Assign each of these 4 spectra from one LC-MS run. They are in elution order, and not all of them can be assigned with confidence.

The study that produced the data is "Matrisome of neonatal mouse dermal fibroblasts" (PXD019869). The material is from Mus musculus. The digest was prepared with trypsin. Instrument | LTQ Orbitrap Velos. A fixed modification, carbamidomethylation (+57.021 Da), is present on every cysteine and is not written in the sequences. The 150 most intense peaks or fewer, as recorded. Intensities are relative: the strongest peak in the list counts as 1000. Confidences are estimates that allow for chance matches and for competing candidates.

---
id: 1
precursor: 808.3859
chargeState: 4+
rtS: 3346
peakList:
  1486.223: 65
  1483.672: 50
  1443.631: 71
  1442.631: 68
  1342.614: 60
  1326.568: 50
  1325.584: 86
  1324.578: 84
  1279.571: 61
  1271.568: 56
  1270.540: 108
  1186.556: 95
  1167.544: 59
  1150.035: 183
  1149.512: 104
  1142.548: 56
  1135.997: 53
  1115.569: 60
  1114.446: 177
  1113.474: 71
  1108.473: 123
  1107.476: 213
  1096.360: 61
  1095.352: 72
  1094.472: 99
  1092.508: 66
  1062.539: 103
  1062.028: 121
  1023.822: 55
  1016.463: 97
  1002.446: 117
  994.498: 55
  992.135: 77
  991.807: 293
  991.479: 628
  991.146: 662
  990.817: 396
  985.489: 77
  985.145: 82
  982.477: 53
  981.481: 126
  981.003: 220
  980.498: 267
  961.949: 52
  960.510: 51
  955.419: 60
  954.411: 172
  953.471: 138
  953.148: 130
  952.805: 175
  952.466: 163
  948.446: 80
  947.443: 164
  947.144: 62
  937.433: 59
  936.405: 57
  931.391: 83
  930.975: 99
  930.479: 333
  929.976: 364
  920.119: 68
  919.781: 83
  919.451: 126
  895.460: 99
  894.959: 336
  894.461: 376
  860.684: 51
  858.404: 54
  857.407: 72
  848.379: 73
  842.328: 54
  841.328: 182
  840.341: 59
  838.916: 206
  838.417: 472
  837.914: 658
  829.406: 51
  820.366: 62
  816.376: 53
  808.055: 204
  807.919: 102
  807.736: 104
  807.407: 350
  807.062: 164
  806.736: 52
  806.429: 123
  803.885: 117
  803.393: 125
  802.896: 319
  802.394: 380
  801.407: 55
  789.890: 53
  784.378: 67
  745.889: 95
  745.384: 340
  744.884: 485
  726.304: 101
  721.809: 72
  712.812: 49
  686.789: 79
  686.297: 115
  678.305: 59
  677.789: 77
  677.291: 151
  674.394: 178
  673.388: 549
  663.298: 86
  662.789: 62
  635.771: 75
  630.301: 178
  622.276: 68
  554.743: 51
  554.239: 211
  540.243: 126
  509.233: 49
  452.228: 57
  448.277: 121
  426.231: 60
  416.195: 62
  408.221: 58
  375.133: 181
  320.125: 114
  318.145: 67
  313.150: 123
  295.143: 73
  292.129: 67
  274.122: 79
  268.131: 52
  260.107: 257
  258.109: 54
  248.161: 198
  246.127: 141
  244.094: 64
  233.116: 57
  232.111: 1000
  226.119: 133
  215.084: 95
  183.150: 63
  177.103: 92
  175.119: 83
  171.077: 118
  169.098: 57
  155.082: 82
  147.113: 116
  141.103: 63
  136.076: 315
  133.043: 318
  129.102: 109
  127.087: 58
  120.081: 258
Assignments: y(1) +K at 147.11, y(2) +T at 248.16, y(4) +SI at 448.28, y(6) +PQ at 673.39, y(13)(2+) at 744.88, y(14)(2+) +N(+0.98) at 802.39, y(15)(2+) +A at 837.91, y(16)(2+) +L at 894.46, y(17)(2+) +A at 929.98, y(18)(2+) +T at 980.50, y(19)(2+) +Y at 1062.03, y(24)(3+) at 919.45, y(25)(3+) +V at 952.47, y(26)(3+) +D at 990.82, y(27)(3+) +V at 1023.82, b(2) +CV at 260.11, b(3) +D at 375.13, b(5) +VR at 630.30, b(7) +PG at 784.38, b(8) +Y at 947.44, b(9) +C at 1107.48, b(9)(2+) at 554.24, b(10) +Y at 1270.54, b(10)(2+) at 635.77, b(11)(2+) +T at 686.30, b(12) +A at 1442.63, b(12)(2+) at 721.81, y(1)-H2O at 129.10, y(15)-NH3(2+) at 829.41, b(11)-H2O(2+) at 677.29, b(12)-H2O(2+) at 712.81, b(20)-H2O(2+) at 1149.51, a(1) at 133.04, a(2) at 232.11, p-NH3(4+) at 803.89, int(PG-CO) at 127.09, int(PG) at 155.08, int(PQ) at 226.12, int(AN(+0.98)G) at 244.09, int(PQS) at 313.15, int(PGY) at 318.15, imm(Y) at 136.08, a(2) iso1 at 233.12, b(9)(2+) iso1 at 554.74, y(6) iso1 at 674.39, b(11)-H2O(2+) iso1 at 677.79, y(13)(2+) iso1 at 745.38, y(13)(2+) iso2 at 745.89, y(14)(2+) iso1 at 802.90, y(14)(2+) iso2 at 803.39, y(15)(2+) iso1 at 838.42, y(15)(2+) iso2 at 838.92, y(16)(2+) iso1 at 894.96, y(16)(2+) iso2 at 895.46, y(24)(3+) iso1 at 919.78, y(24)(3+) iso2 at 920.12, y(17)(2+) iso1 at 930.48, y(17)(2+) iso2 at 930.98, b(8) iso1 at 948.45, y(25)(3+) iso1 at 952.81, y(25)(3+) iso2 at 953.15, y(18)(2+) iso1 at 981.00, y(26)(3+) iso1 at 991.15, y(26)(3+) iso2 at 991.48, y(26)(3+) iso3 at 991.81, y(19)(2+) iso1 at 1062.54, b(9) iso1 at 1108.47, b(12) iso1 at 1443.63
Likeliest peptide: CVDVRPGYCYTALAN(+0.98)GRCSNQLPQSITK with an M+1 precursor
Chance of being right: 0.90
Next best: none close
Calculated mass: 3228.5114 Da; Order taken from the database: P6-G7, G16-L22, P23-Q24, S25-I26

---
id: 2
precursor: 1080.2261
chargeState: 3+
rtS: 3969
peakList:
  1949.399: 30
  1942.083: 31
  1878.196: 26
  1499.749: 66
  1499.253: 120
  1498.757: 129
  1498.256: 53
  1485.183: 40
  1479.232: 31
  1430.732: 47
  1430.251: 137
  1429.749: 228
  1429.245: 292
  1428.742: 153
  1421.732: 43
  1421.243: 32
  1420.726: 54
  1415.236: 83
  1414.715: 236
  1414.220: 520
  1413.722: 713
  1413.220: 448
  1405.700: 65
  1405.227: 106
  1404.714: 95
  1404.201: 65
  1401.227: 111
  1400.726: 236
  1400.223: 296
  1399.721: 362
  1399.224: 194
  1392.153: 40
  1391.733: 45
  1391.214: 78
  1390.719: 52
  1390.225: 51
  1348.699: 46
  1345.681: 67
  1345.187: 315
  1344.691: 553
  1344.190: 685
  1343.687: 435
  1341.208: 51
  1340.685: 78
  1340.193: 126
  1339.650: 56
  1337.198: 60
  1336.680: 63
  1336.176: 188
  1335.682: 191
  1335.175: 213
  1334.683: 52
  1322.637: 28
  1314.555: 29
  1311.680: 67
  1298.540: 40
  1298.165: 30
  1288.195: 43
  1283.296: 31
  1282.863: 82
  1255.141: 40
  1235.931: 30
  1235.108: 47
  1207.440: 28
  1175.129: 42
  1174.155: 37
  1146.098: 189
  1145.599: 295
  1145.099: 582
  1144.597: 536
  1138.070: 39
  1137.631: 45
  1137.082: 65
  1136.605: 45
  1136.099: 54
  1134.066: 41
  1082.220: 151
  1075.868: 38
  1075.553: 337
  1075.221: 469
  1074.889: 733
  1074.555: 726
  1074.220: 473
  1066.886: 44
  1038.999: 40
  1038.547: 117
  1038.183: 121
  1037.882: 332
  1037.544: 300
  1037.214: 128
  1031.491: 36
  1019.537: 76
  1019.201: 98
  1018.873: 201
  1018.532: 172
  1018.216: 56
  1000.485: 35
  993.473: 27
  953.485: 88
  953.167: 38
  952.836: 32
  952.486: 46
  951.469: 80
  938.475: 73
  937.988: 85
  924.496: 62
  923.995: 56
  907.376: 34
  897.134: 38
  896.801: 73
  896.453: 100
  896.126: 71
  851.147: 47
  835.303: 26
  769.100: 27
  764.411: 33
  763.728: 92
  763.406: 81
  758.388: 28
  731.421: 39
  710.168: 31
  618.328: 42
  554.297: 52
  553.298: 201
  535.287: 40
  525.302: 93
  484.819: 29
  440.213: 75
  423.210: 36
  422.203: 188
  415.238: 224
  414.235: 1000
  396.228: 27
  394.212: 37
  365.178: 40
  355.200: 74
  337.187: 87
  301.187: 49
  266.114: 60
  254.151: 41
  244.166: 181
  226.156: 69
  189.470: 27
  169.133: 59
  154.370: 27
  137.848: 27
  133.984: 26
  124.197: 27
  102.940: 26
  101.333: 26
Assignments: y(2) +PK at 244.17, y(3) +G at 301.19, y(4) +P(+15.99) at 414.24, y(6) +GF at 618.33, y(24)(2+) at 1144.60, y(28)(2+) at 1343.69, y(30)(2+) +GL at 1428.74, y(33)(3+) +GPV at 1037.21, b(5) at 440.21, b(6) +L at 553.30, b(10) at 951.47, b(30)(2+) at 1413.22, b(32)(2+) +P(+15.99)G at 1498.26, y(2)-H2O at 226.16, y(28)-NH3(2+) at 1335.18, b(3)-H2O at 266.11, b(4)-H2O at 365.18, b(5)-H2O at 422.20, b(6)-H2O at 535.29, a(6) at 525.30, p-H2O(3+) at 1074.22, int(GPV) at 254.15, y(4) iso1 at 415.24, b(5)-H2O iso1 at 423.21, b(6) iso1 at 554.30, y(33)(3+) iso1 at 1037.54, y(33)(3+) iso2 at 1037.88, p-H2O(3+) iso1 at 1074.56, p-H2O(3+) iso2 at 1074.89, p-H2O(3+) iso3 at 1075.22, y(24)(2+) iso1 at 1145.10, y(24)(2+) iso2 at 1145.60, y(24)(2+) iso3 at 1146.10, y(28)-NH3(2+) iso1 at 1335.68, y(28)-NH3(2+) iso2 at 1336.18, y(28)-NH3(2+) iso3 at 1336.68, y(28)(2+) iso1 at 1344.19, y(28)(2+) iso2 at 1344.69, y(28)(2+) iso3 at 1345.19, b(30)(2+) iso1 at 1413.72, b(30)(2+) iso2 at 1414.22, b(30)(2+) iso3 at 1414.72, y(30)(2+) iso1 at 1429.25, y(30)(2+) iso2 at 1429.75, y(30)(2+) iso3 at 1430.25, b(32)(2+) iso1 at 1498.76, b(32)(2+) iso2 at 1499.25, b(32)(2+) iso3 at 1499.75
Likeliest peptide: EGPVGLP(+15.99)GIDGRP(+15.99)GPIGPAGPRGEAGNIGFP(+15.99)GPK
Chance of being right: 0.40
Next best: none close

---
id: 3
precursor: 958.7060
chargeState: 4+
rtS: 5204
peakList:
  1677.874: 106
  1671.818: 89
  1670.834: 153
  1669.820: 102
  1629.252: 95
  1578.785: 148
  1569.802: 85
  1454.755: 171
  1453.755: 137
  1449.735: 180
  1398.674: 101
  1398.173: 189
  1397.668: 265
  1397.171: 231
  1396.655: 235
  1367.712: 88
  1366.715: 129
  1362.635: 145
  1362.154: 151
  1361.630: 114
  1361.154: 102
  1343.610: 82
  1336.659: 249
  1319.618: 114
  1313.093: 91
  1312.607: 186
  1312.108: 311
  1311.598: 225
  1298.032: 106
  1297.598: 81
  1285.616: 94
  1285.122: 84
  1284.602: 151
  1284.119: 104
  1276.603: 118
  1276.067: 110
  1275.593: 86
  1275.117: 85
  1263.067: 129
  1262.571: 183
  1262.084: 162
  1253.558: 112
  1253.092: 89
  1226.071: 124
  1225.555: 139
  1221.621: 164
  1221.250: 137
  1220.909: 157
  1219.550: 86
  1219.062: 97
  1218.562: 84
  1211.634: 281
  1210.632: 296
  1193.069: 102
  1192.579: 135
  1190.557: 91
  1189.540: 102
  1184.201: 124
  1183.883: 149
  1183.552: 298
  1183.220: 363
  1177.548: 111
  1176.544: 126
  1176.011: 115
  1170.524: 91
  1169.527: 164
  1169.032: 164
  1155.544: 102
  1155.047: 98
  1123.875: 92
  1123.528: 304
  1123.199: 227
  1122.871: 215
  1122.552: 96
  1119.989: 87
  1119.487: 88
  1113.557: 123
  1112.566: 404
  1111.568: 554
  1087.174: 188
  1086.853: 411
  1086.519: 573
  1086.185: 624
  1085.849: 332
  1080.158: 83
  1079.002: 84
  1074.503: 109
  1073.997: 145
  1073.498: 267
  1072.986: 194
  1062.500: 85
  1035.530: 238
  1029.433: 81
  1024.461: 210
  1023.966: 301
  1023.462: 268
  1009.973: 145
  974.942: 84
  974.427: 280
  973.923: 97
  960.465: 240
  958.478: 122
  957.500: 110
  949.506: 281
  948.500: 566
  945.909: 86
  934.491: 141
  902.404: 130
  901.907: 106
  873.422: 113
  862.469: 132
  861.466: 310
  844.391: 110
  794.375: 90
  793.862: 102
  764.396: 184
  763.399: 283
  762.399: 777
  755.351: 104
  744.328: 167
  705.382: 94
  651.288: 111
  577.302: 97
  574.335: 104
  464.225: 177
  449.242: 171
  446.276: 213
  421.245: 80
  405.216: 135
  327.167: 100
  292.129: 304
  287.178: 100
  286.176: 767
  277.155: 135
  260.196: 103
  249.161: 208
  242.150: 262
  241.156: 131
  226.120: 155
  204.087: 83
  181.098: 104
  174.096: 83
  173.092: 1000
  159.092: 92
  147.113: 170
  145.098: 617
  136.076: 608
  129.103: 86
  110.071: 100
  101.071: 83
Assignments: y(1) +K at 147.11, y(2) +L at 260.20, y(3) +W at 446.28, y(4) +Q at 574.34, y(5) +M at 705.38, y(6) +G at 762.40, y(7) +V at 861.47, y(8) +S at 948.50, y(9) +Y at 1111.57, y(10) +V at 1210.63, y(12) +GV at 1366.72, y(13) +S at 1453.76, y(15) +TD at 1669.82, y(23)(2+) at 1284.12, y(25)(2+) +PQ at 1396.66, y(29)(3+) at 1085.85, b(2) +TA at 173.09, b(3) +I at 286.18, b(4) +Y at 449.24, b(5) +Q at 577.30, b(13) at 1449.74, b(20)(3+) at 755.35, b(23)(2+) +DSG at 1262.08, b(24)(2+) +V at 1311.60, b(25)(2+) +V at 1361.15, y(1)-H2O at 129.10, y(22)-H2O(2+) at 1218.56, y(23)-H2O(2+) at 1275.12, y(23)-NH3(2+) at 1275.59, b(12)-NH3 at 1361.63, b(18)-H2O(2+) at 1023.46, b(19)-H2O(2+) at 1072.99, b(23)-H2O(2+) at 1253.09, b(23)-NH3(2+) at 1253.56, a(2) at 145.10, a(4) at 421.25, int(QP) at 226.12, int(IY-CO) at 249.16, int(IY) at 277.16, int(YQ) at 292.13, int(PQT) at 327.17, int(IYQ) at 405.22, int(PQTH) at 464.23, imm(Q) at 101.07, imm(H) at 110.07, imm(Y) at 136.08, imm(W) at 159.09, b(2) iso1 at 174.10, b(3) iso1 at 287.18, y(6) iso1 at 763.40, y(6) iso2 at 764.40, y(7) iso1 at 862.47, y(8) iso1 at 949.51, b(18)-H2O(2+) iso1 at 1023.97, b(18)-H2O(2+) iso2 at 1024.46, y(29)(3+) iso1 at 1086.19, y(29)(3+) iso2 at 1086.52, y(29)(3+) iso3 at 1086.85, y(9) iso1 at 1112.57, y(10) iso1 at 1211.63, y(22)-H2O(2+) iso1 at 1219.06, b(24)(2+) iso1 at 1312.11, b(24)(2+) iso2 at 1312.61, b(12)-NH3 iso1 at 1362.64, y(12) iso1 at 1367.71, y(13) iso1 at 1454.76, y(15) iso1 at 1670.83
Likeliest peptide: TAIYQPQTHPQP(+15.99)APYGHCVTDSGVVYSVGMQWLK
Chance of being right: 0.35
Next best: TAIYQPQTHPQPAP(+15.99)YGHCVTDSGVVYSVGMQWLK - 0.15; TAIYQPQTHP(+15.99)QPAPYGHCVTDSGVVYSVGMQWLK - 0.10; TAIYQP(+15.99)QTHPQPAPYGHCVTDSGVVYSVGMQWLK - 0.05
The site of the modification is ambiguous.

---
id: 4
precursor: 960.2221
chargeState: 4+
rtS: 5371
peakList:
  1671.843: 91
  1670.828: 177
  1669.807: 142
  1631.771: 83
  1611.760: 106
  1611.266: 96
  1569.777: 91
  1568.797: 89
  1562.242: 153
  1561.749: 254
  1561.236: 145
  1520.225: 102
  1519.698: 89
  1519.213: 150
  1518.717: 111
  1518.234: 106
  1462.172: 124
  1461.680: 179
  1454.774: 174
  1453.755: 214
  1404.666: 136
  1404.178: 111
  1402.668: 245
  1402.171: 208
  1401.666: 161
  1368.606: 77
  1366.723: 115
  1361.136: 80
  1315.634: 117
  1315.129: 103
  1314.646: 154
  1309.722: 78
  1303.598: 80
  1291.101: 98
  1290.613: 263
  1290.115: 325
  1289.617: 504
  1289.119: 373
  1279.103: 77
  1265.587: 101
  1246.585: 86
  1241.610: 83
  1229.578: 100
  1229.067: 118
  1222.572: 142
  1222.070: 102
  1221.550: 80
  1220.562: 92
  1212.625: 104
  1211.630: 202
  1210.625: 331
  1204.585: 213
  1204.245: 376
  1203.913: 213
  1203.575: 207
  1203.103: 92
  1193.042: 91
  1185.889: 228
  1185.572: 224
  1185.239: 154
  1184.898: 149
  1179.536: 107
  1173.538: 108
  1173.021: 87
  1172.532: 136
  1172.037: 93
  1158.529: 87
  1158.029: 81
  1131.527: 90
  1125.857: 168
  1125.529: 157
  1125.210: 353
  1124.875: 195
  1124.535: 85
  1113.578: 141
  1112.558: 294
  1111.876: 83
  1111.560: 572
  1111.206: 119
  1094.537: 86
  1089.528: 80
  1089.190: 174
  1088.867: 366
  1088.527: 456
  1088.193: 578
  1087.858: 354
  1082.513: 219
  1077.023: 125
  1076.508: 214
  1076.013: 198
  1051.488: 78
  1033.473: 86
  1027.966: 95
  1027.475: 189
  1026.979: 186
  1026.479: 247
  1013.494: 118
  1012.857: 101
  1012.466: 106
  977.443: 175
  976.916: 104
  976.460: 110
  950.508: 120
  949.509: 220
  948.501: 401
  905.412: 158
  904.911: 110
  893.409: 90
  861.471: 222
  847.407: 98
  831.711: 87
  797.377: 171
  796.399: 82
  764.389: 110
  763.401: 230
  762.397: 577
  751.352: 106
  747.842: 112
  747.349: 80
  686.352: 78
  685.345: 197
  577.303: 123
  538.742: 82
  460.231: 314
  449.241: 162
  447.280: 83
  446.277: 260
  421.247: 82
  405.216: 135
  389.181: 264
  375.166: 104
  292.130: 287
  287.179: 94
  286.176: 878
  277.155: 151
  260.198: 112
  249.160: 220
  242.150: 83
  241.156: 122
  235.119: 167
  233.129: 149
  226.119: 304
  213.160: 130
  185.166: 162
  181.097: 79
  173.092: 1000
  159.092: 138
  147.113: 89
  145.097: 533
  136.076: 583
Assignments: y(1) +K at 147.11, y(2) +L at 260.20, y(3) +W at 446.28, y(6) +GMQ at 762.40, y(7) +V at 861.47, y(8) +S at 948.50, y(9) +Y at 1111.56, y(10) +V at 1210.63, y(11) +V at 1309.72, y(12) +G at 1366.72, y(13) +S at 1453.76, y(21)(2+) at 1203.10, y(27)(2+) at 1518.72, y(29)(3+) +PQ at 1087.86, y(31)(3+) +YQ at 1184.90, b(2) +TA at 173.09, b(3) +I at 286.18, b(4) +Y at 449.24, b(5) +Q at 577.30, b(15)(2+) at 847.41, b(20)(2+) at 1124.54, b(21)(2+) +H at 1193.04, b(24)(2+) +SGV at 1314.65, b(31)(3+) at 1131.53, y(9)-NH3 at 1094.54, a(2) at 145.10, a(4) at 421.25, int(QP) at 226.12, int(HP) at 235.12, int(IY-CO) at 249.16, int(IY) at 277.16, int(YQ) at 292.13, int(YQP) at 389.18, int(IYQ) at 405.22, int(HPQP) at 460.23, imm(Y) at 136.08, imm(W) at 159.09, b(3) iso1 at 287.18, y(3) iso1 at 447.28, y(6) iso1 at 763.40, y(8) iso1 at 949.51, y(8) iso2 at 950.51, y(29)(3+) iso1 at 1088.19, y(29)(3+) iso2 at 1088.53, y(29)(3+) iso3 at 1088.87, y(9) iso1 at 1112.56, y(31)(3+) iso1 at 1185.24, y(31)(3+) iso2 at 1185.57, y(10) iso1 at 1211.63, y(10) iso2 at 1212.63, y(27)(2+) iso1 at 1519.21
Likeliest peptide: TAIYQPQTHPQPAPYGHCVTHSGVVYSVGMQWLK
Chance of being right: 0.75
Next best: none close